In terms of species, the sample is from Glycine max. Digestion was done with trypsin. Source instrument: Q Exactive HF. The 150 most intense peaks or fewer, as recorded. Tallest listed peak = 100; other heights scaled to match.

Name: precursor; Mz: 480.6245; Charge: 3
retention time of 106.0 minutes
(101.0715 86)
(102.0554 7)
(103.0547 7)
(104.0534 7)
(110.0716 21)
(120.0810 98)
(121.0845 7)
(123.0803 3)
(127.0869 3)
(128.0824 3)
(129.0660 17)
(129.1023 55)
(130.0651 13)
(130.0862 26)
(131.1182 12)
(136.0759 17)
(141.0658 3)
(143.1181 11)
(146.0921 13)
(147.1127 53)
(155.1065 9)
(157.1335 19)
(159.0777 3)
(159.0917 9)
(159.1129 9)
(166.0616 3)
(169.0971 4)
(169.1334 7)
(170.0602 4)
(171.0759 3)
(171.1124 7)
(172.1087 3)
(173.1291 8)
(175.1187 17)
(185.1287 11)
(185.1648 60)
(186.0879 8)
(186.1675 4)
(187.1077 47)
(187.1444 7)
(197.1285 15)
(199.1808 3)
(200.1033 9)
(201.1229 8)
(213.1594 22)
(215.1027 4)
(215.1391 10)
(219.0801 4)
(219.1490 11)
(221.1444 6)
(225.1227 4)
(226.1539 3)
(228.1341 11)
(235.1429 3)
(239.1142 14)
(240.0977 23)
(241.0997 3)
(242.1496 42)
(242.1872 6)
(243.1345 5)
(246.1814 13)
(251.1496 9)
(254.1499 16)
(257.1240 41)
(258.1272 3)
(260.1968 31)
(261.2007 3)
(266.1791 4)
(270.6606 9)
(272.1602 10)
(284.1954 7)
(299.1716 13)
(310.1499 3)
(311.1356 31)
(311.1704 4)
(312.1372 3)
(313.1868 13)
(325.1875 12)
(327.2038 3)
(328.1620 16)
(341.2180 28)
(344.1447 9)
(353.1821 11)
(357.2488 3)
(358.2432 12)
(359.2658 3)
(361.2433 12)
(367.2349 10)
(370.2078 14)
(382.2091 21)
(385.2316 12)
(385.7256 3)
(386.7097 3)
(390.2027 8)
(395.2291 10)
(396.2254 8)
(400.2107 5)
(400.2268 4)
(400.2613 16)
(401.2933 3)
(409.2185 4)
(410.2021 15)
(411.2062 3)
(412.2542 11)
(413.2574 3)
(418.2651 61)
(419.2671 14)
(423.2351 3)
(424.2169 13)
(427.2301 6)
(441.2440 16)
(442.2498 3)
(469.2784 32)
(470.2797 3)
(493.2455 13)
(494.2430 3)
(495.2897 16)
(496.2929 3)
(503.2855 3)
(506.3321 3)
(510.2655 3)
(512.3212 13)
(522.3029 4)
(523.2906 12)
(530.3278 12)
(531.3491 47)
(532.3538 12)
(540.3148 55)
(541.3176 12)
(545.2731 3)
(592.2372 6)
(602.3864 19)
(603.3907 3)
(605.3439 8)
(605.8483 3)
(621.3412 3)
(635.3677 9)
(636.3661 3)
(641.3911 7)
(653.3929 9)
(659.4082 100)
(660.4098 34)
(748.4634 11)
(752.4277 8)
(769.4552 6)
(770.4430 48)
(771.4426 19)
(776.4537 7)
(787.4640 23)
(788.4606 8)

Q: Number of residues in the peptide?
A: The peptide is 14 residues long.

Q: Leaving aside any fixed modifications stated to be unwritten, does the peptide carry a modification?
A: Negative.

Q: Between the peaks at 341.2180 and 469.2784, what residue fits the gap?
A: It works out to 128.0604, which fits glutamine (Q) (residue mass 128.0586).

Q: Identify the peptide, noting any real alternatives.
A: VLQQALQGALGTLK, high, 99%

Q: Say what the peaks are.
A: 147.1127 y1, 260.1968 y2, 361.2433 y3, 418.2651 y4, 531.3491 y5, 266.1791 y5++, 602.3864 y6, 659.4082 y7, 787.4640 y8, 213.1594 b2, 341.2180 b3, 469.2784 b4, 540.3148 b5, 653.3929 b6, 129.1023 y1-H2O, 130.0862 y1-NH3, 242.1872 y2-H2O, 201.1229 y4-NH3++, 641.3911 y7-H2O, 769.4552 y8-H2O, 770.4430 y8-NH3, 385.2316 y8-H2O++, 385.7256 y8-NH3++, 522.3029 b5-H2O, 523.2906 b5-NH3, 185.1648 a2, 512.3212 a5, 242.1496 int GAL, 254.1499 int LGT-H2O, 257.1240 int QGA, 272.1602 int LGT, 299.1716 int LQG, 313.1868 int QAL, 328.1620 int QQA, 370.2078 int LQQ, 441.2440 int LQQA, 101.0715 imm(Q), 186.1675 a2 isotope, 258.1272 int QGA isotope, 261.2007 y2 isotope, 419.2671 y4 isotope, 442.2498 int LQQA isotope, 470.2797 b4 isotope, 532.3538 y5 isotope, 541.3176 b5 isotope, 603.3907 y6 isotope, 660.4098 y7 isotope, 771.4426 y8-NH3 isotope, 788.4606 y8 isotope

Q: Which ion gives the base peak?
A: The signal at m/z 659.4082 is annotated y7: the last 7 residues (GALGTLK), charge 1+.

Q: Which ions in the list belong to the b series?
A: b2, b3, b4, b5 and b6.

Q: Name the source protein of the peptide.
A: ATP synthase subunit b, chloroplastic (atpF, Q2PMS9), residues 144 to 157 (shared; other genes: 1).

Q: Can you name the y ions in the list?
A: y1, y2, y3, y4, y5, y6, y7 and y8.